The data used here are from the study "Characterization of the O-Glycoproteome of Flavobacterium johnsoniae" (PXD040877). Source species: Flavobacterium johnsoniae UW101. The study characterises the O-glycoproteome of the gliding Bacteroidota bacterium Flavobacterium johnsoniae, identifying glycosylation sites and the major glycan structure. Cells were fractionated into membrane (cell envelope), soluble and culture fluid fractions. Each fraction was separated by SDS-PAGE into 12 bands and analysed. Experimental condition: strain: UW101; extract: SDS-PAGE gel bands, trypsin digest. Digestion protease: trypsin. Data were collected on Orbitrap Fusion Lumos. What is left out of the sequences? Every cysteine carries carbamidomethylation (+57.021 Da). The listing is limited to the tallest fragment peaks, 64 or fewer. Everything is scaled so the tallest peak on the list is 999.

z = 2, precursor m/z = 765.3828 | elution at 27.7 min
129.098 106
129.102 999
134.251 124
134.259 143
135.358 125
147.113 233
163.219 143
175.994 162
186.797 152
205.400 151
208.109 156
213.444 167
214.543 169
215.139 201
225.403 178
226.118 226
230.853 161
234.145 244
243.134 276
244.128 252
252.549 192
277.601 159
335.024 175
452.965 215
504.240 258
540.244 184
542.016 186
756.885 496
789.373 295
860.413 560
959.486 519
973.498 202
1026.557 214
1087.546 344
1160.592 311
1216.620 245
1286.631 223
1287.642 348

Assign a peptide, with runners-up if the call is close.
DKAQNLATGYFSSK 0.99

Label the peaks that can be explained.
| m/z | ion |
|---|---|
| 129.102 | y1-H2O+ |
| 147.113 | y1+ |
| 226.118 | b2-H2O+ |
| 234.145 | y2+ |
| 244.128 | b2+ |
| 540.244 | b5-NH3+ |
| 789.373 | y7+ |
| 860.413 | y8+ |
| 973.498 | y9+ |
| 1087.546 | y10+ |
| 1286.631 | y12+ |
| 1287.642 | y12+ 13C |

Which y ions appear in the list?
y1, y2, y7, y8, y9, y10 and y12.

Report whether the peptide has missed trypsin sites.
1 in total, after K2.

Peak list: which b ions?
b2.